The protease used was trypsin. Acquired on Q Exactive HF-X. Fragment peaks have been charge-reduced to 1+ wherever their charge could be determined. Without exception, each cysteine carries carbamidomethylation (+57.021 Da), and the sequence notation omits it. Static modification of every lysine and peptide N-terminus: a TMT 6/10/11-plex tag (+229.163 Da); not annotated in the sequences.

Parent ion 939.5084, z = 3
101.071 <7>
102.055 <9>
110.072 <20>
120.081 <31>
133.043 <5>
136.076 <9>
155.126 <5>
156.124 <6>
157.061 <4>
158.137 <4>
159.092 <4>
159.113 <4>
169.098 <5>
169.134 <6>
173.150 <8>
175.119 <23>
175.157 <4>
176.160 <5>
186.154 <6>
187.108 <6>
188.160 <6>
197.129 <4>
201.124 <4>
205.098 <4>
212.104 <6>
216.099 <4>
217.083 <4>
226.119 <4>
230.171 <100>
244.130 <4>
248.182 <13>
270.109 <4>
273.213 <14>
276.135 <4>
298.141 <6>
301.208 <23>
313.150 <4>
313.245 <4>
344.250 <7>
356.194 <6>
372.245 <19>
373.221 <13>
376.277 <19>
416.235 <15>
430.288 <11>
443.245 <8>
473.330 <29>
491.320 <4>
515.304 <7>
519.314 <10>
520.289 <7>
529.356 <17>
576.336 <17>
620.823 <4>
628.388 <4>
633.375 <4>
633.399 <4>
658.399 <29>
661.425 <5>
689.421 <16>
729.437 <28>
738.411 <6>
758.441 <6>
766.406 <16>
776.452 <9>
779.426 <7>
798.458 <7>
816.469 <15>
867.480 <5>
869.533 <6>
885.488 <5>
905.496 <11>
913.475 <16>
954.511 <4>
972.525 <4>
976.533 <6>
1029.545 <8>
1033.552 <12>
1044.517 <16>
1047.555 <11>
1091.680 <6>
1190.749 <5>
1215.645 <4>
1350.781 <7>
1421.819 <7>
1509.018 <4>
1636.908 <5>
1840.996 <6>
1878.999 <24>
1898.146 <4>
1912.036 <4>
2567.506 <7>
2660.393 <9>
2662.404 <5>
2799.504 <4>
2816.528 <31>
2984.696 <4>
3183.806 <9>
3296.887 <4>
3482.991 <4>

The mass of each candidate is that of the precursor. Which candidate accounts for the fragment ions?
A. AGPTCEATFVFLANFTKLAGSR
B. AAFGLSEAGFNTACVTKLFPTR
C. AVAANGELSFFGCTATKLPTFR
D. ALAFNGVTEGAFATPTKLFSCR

The answer is AAFGLSEAGFNTACVTKLFPTR, option B. Matched b and y ions stand at 2 for A, 20 for B, 5 for C and 3 for D.

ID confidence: firm
Fragment annotation: 102.055 imm. E; 120.081 imm. F; 133.043 imm. C(cam); 175.119 y1+; 230.171 intact tag; 273.213 a1+; 276.135 int. AFG; 301.208 b1+; 344.250 a2+; 356.194 y3-NH3+; 372.245 b2+; 373.221 y3+; 491.320 a3+; 519.314 b3+; 520.289 y4+; 576.336 b4+; 633.375 y5+; 661.425 a5+; 689.421 b5+; 758.441 b6-H2O+; 776.452 b6+; 905.496 b7+; 976.533 b8+; 1033.552 b9+; 1091.680 y7+; 1190.749 y8+; 1350.781 y9+; 1421.819 y10+; 1636.908 y12+; 1840.996 y14+; 1912.036 y15+; 2816.528 prec+